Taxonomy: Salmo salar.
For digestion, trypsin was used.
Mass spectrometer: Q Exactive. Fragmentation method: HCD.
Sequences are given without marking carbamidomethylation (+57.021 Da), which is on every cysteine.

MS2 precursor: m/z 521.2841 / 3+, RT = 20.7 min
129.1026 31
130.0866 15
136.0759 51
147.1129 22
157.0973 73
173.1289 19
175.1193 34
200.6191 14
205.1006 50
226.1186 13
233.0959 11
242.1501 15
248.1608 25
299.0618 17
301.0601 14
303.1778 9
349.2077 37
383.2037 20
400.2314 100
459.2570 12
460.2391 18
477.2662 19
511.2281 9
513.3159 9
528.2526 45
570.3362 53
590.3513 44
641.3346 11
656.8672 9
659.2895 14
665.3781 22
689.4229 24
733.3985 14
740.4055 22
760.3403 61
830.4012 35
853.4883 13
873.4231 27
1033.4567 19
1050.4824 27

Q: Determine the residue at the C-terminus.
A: Lysine, symbol K.

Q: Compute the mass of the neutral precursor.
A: That works out to 1560.830 Da: (m/z − 1.00728) × 3.

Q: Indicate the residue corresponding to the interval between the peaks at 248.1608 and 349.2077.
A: For a gap of 101.0469, the match is threonine (T), with residue mass 101.0477.

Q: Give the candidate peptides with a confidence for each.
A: TMQRQDLVIQTTK (prob. 0.99)

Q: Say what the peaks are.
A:
- 147.1129: y1
- 248.1608: y2
- 349.2077: y3
- 477.2662: y4
- 590.3513: y5
- 689.4229: y6
- 665.3781: y11++
- 233.0959: b2
- 760.3403: b6
- 873.4231: b7
- 129.1026: y1-H2O
- 130.0866: y1-NH3
- 459.2570: y4-H2O
- 460.2391: y4-NH3
- 656.8672: y11-NH3++
- 205.1006: a2
- 528.2526: int. QRQD
Looks chimeric with: LTRDETNYGIPQR (3+, m/z 521.60): y1 175.1193, y2 303.1778, y3 400.2314, y4 513.3159, y5 570.3362, y6 733.3985, b7 830.4012, b9 1050.4824